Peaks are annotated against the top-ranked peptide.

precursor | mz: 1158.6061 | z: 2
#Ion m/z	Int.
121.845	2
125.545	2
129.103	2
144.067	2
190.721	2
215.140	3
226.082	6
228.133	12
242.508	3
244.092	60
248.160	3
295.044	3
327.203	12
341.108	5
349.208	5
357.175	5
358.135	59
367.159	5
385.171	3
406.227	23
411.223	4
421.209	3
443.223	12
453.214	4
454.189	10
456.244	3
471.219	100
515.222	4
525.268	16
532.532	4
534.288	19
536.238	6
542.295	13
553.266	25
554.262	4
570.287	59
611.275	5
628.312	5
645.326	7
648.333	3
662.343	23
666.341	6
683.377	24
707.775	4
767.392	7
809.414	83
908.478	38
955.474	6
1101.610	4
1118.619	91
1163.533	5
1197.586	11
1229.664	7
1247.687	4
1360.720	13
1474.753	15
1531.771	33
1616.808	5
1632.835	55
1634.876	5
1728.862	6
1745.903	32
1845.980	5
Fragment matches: y2+ +TK = 248.160; y3+ +T = 349.208; y4+ +G = 406.227; y5+ +Q = 534.288; y6+ +Q = 662.343; y7+ +F = 809.414; y8+ +V = 908.478; y10+ +PI = 1118.619; y12+ +NQ = 1360.720; y13+ +N = 1474.753; y14+ +G = 1531.771; y15+ +T = 1632.835; y16+ +I = 1745.903; b2+ +NE = 244.092; b3+ +N = 358.135; b4+ +L = 471.219; b5+ +V = 570.287; b6+ +I = 683.377; b9+ +TGN = 955.474; b11+ +NQ = 1197.586; y1-H2O+ = 129.103; y6-NH3+ = 645.326; y11-NH3+ = 1229.664; b2-H2O+ = 226.082; b3-NH3+ = 341.108; b4-H2O+ = 453.214; b4-NH3+ = 454.189; b5-NH3+ = 553.266; b6-NH3+ = 666.341; b7-NH3+ = 767.392; a4+ = 443.223; a5+ = 542.295; internal-IT = 215.140; internal-NL = 228.133; internal-NLV = 327.203; internal-ENL = 357.175; internal-ENLV = 456.244
Proposed sequence: NENLVITGNNQPIVFQQGTTK with an M+1 precursor (0.90)
Mods: none
Formula: C100H163N29O34
Theoretical neutral mass: 2314.1917 Da
Cleavages seen: 16 of 20
Protein: Beta-sarcoglycan (SGCB, Q16585)
Protein's organism: Homo sapiens
Observed mass: 2315.198 Da (M+1 peak)

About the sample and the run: Sample organism: Homo sapiens. Digest: trypsin. Fragmentation | HCD.